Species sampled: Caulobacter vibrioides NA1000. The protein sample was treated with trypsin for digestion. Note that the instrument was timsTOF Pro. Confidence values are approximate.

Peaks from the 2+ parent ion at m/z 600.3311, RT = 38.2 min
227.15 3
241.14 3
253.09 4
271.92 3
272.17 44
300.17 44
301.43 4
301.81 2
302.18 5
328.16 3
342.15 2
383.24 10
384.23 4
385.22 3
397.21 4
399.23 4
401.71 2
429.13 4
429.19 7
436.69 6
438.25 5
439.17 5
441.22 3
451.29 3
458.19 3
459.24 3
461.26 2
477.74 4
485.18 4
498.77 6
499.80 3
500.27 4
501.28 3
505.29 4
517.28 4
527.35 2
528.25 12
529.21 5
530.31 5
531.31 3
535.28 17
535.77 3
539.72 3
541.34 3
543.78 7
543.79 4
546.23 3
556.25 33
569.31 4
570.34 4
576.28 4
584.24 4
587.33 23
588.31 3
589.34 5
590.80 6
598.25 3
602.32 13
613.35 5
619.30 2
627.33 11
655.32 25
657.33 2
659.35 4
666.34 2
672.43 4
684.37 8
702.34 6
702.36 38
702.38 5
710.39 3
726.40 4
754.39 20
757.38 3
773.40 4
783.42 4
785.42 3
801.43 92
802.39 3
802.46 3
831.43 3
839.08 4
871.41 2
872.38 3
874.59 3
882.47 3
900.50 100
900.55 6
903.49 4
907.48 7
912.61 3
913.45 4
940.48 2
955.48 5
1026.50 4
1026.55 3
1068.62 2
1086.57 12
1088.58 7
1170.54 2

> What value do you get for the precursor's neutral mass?
Multiplying (m/z − 1.00728) by 2 gives a neutral mass of 1198.648 Da.

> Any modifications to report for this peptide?
Negative.

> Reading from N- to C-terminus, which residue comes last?
Lysine, i.e. K.

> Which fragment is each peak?
383.24 [y3 +HVK] | 530.31 [y4 +F] | 587.33 [y5 +G] | 702.36 [y6 +D] | 801.43 [y7 +V] | 900.50 [y8 +V] | 1086.57 [y9 +W] | 543.79 [y9++] | 300.17 [b2 +LW] | 613.35 [b5 +VVD] | 477.74 [b8++ +GFH] | 783.42 [y7-H2O] | 535.28 [y9-NH3++] | 272.17 [a2] | 385.22 [WVV internal]

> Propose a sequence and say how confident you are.
LWVVDGFHVK (99%)